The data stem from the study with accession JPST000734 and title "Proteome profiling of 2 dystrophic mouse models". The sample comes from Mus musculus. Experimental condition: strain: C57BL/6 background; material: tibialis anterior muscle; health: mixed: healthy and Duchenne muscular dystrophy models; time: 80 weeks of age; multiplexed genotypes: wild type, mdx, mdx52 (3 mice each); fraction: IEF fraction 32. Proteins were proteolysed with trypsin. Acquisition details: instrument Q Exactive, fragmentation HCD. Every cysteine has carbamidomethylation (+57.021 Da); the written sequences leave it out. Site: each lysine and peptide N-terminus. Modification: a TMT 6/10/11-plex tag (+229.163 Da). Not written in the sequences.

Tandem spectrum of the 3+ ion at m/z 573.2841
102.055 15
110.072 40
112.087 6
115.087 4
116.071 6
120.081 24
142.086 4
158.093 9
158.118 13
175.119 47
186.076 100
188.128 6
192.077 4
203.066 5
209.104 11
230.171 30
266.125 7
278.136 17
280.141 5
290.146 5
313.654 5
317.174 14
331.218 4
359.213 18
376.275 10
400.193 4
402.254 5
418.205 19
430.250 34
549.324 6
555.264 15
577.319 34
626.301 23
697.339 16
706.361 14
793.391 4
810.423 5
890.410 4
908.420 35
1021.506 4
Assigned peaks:
y1 +R	175.12
y2 +D	290.15
y3 +Q	418.21
y4 +H	555.26
y4 2+	278.14
y5 +A	626.30
y5 2+	313.65
y6 +A	697.34
y7 +L	810.42
b1 +E	359.21
b2 +A	430.25
b3 +F	577.32
b4 +E	706.36
b5 +S	793.39
b6 +D	908.42
b7 +L	1021.51
y1-NH3	158.09
y3-H2O	400.19
b6-H2O	890.41
a1	331.22
a2	402.25
a3	549.32
int SD	203.07
int AH	209.10
int HQ	266.13
int AAH	280.14
imm E	102.06
imm H	110.07
imm R-NH3	112.09
imm F	120.08
cleaved tag	230.17
Peptide: EAFESDLAAHQDR
Posterior probability: 99%
Calculated monoisotopic mass: 1716.8270 Da
Precursor error: +2.0 ppm
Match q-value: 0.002
Observed mass: 1716.830 Da
Termini: one end was not made by the enzyme
Order not shown by the fragments: none